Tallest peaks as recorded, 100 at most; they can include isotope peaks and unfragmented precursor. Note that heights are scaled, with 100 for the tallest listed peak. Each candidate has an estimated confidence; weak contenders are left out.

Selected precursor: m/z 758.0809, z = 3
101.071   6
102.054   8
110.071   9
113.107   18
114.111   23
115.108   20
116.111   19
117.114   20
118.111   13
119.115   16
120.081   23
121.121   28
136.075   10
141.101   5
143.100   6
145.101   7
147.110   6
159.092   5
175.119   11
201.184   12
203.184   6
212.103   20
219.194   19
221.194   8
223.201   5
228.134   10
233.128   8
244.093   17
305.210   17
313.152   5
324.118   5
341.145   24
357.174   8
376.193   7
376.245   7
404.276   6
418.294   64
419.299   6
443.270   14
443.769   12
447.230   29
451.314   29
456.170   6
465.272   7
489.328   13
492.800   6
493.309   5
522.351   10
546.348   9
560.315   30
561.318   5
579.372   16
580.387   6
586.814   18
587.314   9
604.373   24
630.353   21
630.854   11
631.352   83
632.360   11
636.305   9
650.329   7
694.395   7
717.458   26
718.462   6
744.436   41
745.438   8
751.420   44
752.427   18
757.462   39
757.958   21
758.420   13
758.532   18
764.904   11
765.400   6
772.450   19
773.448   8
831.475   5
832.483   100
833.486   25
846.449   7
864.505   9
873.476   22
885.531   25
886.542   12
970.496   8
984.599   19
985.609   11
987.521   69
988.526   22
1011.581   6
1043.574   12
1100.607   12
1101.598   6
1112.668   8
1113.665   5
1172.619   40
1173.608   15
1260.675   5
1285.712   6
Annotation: 175.119 -> y1 +R, 376.193 -> y3 +NS, 447.230 -> y4 +A, 560.315 -> y5 +L, 631.352 -> y6 +A, 744.436 -> y7 +I, 873.476 -> y8 +E, 987.521 -> y9 +N, 1100.607 -> y10 +I, 418.294 -> b1 +[iTRAQ8plex]-I, 604.373 -> b2 +W, 717.458 -> b3 +L, 832.483 -> b4 +D, 1043.574 -> b6 +PN, 1172.619 -> b7 +E, 1285.712 -> b8 +I, 970.496 -> y9-NH3, 212.103 -> internal-PN, 228.134 -> internal-IN, 244.093 -> internal-NE, 341.145 -> internal-PNE, 357.174 -> internal-NEI, 456.170 -> internal-DPNE, 102.054 -> Imm-E, 159.092 -> Imm-W, 305.210 -> cleaved tag, 113.107 -> reporter ion, 114.111 -> reporter ion, 115.108 -> reporter ion, 116.111 -> reporter ion, 117.114 -> reporter ion, 118.111 -> reporter ion, 119.115 -> reporter ion, 121.121 -> reporter ion, 419.299 -> b1 isotope, 561.318 -> y5 isotope, 632.360 -> y6 isotope, 718.462 -> b3 isotope, 745.438 -> y7 isotope, 833.486 -> b4 isotope, 988.526 -> y9 isotope
Likeliest peptide: [iTRAQ8plex]-IWLDPNEINEIALANSR
Confidence: almost certain
Modifications: an iTRAQ 8-plex tag on the N-terminus
Formula: C94[13C]7H162N27[15N]O31
Monoisotopic mass: 2271.2166 Da
Error: +1.9 ppm
From protein: Ribosomal protein L19 (PHATRDRAFT_30262, B7GAA5)
Species: Phaeodactylum tricornutum

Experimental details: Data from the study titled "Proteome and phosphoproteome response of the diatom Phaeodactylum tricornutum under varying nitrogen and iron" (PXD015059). Organism(s): Phaeodactylum tricornutum. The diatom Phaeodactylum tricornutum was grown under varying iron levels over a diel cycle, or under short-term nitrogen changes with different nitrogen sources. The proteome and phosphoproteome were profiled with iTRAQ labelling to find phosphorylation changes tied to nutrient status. Sample conditions: material: cells. Proteolysis was carried out with trypsin. Source instrument: LTQ Orbitrap Velos.